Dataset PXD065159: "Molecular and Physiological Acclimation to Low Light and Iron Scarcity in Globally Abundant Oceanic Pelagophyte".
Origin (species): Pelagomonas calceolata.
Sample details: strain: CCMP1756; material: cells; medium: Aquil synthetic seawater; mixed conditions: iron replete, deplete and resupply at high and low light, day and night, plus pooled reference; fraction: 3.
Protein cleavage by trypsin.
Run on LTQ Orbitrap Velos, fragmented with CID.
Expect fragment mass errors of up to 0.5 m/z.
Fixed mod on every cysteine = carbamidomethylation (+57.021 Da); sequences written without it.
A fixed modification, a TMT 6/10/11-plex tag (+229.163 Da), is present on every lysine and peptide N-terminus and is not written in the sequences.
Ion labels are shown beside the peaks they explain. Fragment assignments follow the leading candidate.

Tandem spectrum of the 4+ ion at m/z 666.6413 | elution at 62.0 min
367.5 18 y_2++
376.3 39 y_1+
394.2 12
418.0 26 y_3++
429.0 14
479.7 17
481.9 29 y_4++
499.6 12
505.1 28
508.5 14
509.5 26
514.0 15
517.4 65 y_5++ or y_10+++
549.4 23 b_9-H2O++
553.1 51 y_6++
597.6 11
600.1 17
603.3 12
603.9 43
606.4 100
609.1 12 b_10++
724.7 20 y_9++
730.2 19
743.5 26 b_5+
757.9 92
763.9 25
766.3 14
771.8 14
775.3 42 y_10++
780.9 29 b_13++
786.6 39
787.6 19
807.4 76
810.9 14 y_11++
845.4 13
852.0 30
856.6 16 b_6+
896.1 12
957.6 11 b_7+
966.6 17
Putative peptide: EVDAVITSATELTAAQTKK
Est. probability: 0.99
Modifications: only the fixed ones
Theoretical neutral mass: 2662.5361 Da
Precursor error: -0.0 ppm
Cleavages seen: 11 of 18
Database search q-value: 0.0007
Order taken from the database: E1-V5, E11-T13